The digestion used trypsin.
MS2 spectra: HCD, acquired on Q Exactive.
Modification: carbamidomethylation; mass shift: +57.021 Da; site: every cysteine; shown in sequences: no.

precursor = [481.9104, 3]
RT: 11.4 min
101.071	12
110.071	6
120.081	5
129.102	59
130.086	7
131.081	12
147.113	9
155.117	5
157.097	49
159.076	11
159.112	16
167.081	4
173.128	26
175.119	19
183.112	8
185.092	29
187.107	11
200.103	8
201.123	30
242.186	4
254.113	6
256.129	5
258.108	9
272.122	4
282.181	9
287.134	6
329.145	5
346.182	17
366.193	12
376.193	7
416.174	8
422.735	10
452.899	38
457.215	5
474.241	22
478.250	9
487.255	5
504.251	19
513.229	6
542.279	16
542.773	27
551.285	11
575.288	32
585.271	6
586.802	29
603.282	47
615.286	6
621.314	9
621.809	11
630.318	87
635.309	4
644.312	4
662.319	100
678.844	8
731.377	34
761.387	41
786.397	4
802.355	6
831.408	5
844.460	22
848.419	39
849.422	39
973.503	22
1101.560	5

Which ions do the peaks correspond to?
y1 +R (175.12) | y3 +GN (346.18) | y4 +Q (474.24) | y5 +E (603.28) | y6 +K (731.38) | y6(2+) (366.19) | y7 +L (844.46) | y7(2+) (422.74) | y8 +E (973.50) | y8(2+) (487.26) | y9 +Q (1101.56) | y9(2+) (551.29) | y10(2+) +A (586.80) | y11(2+) +S (630.32) | y12(2+) +P (678.84) | y12(3+) (452.90) | b2 +SP (185.09) | b3 +S (272.12) | b12(2+) (635.31) | y4-NH3 (457.22) | y5-H2O (585.27) | y8-H2O(2+) (478.25) | y9-H2O(2+) (542.28) | y9-NH3(2+) (542.77) | y11-H2O(2+) (621.31) | y11-NH3(2+) (621.81) | b2-H2O (167.08) | b3-H2O (254.11) | a2 (157.10) | int. SA-CO (131.08) | int. SA (159.08) | int. AQ (200.10) | int. LK (242.19) | int. PSA (256.13) | int. QE (258.11) | int. SAQ (287.13) | int. AQE (329.15) | int. SAQE (416.17) | int. PSAQE (513.23) | Imm-Q (101.07)

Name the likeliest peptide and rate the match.
#1 SPSAQELKEQGNR (99%)
Further peaks fit a co-eluting peptide: LSVSAQNSR (2+), giving b2 (201.12) | y3 (376.19) | y4 (504.25) | y5 (575.29) | y6 (662.32) | y7 (761.39) | y8 (848.42)